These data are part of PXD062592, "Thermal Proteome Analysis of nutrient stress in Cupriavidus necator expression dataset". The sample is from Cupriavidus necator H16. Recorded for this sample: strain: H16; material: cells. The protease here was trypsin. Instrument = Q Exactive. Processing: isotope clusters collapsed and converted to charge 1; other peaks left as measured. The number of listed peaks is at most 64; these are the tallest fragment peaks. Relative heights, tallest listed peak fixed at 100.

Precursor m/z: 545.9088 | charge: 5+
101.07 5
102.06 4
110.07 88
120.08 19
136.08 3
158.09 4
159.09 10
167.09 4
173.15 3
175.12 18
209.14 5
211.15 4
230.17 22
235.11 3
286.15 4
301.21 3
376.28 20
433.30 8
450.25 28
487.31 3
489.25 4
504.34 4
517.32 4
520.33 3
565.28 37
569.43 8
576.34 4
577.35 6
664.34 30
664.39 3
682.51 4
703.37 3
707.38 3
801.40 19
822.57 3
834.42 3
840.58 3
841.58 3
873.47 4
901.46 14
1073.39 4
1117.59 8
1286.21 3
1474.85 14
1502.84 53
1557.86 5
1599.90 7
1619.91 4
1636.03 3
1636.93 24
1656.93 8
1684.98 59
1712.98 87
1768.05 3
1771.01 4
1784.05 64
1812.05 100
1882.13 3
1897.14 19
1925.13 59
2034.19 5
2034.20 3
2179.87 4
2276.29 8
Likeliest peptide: (tmt)-AFQMH(cam)PFK(tmt)PLVLHVDFQR
Probability correct: 90%
Monoisotopic mass: 2724.5092 Da; Mass error: -0.6 ppm; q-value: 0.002; Taxon: Cupriavidus necator; Observed mass: 2724.508 Da; Order not fixed by the main ion series: F2-Q3, P6-K8, F16-Q17
Ion assignments: 175.12 y1, 450.25 y3, 565.28 y4, 664.34 y5, 801.40 y6, 301.21 b1, 576.34 b3, 707.38 b4, 901.46 b5, 1502.84 b8, 1599.90 b9, 1712.98 b10, 1812.05 b11, 1925.13 b12, 2276.29 b15, 158.09 y1-17, 286.15 y2-17, 873.47 a5, 1474.85 a8, 1684.98 a10, 1784.05 a11, 1897.14 a12, 211.15 internal-PL, 101.07 Imm-Q, 110.07 Imm-H, 120.08 Imm-F, 230.17 tag ion